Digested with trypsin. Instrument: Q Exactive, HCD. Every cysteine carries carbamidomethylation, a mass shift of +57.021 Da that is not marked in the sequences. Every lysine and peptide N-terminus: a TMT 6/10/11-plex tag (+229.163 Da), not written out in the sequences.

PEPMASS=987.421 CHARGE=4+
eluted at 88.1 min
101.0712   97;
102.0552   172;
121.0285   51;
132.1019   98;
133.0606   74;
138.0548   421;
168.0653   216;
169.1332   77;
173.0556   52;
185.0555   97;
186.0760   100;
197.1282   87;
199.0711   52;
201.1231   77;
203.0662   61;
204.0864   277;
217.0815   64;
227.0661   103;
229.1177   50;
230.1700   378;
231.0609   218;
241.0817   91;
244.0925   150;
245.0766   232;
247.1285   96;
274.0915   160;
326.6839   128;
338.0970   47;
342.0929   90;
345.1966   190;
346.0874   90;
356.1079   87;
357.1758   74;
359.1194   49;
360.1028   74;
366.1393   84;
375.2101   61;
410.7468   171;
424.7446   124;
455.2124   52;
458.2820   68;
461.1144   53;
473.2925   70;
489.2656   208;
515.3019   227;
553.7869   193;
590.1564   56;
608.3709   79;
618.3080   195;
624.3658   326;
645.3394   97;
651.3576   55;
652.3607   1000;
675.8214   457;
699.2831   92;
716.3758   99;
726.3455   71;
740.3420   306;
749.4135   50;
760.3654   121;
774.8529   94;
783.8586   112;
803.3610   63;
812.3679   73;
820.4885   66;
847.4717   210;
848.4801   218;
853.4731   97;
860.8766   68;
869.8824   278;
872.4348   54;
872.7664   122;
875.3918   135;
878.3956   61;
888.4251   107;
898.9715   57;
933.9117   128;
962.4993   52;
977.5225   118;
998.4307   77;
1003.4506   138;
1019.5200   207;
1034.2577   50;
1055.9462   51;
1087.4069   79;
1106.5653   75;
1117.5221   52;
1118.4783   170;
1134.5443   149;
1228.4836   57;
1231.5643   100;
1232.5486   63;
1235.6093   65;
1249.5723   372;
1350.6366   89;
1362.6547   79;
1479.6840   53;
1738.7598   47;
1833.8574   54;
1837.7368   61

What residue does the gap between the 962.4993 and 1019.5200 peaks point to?
Peak-to-peak difference 57.0207; matches glycine (G), residue mass 57.0215.

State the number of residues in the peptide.
The peptide is 31 residues long.

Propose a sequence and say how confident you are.
DLGHPVEEEDESGDQEDDDDEIDDGDKDQDI
Est. probability: 0.99

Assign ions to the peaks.
132.10	y1
247.13	y2
847.47	y5
962.50	y6
1019.52	y7
1134.54	y8
1249.57	y9
1362.65	y10
345.20	b1
458.28	b2
515.30	b3
652.36	b4
326.68	b4++
749.41	b5
375.21	b5++
848.48	b6
424.74	b6++
977.52	b7
489.27	b7++
1106.57	b8
553.79	b8++
1235.61	b9
618.31	b9++
1350.64	b10
675.82	b10++
1479.68	b11
740.34	b11++
783.86	b12++
812.37	b13++
1738.76	b14
869.88	b14++
933.91	b15++
998.43	b16++
1055.95	b17++
1228.48	b20++
229.12	y2-H2O
357.18	y3-H2O
1117.52	y8-NH3
1231.56	y9-H2O
1232.55	y9-NH3
774.85	b12-H2O++
803.36	b13-H2O++
860.88	b14-H2O++
624.37	a4
820.49	a6
169.13	internal PV-CO
173.06	internal GD
197.13	internal PV
199.07	internal ES-H2O
203.07	internal DD-CO
217.08	internal ES
227.07	internal ED-H2O
231.06	internal DD
244.09	internal DQ
245.08	internal ED
342.09	internal EDD-H2O
346.09	internal DDD
359.12	internal DQD
360.10	internal EDD
455.21	internal PVEE
461.11	internal DDDD
473.29	internal DK
645.34	internal DGDK
699.28	internal PVEEED
716.38	internal DKDQ
101.07	imm Q
102.06	imm E
230.17	tag ion

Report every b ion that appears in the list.
b1, b2, b3, b4, b5, b6, b7, b8, b9, b10, b11, b12, b13, b14, b15, b16, b17 and b20.

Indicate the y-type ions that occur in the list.
y1, y2, y5, y6, y7, y8, y9 and y10.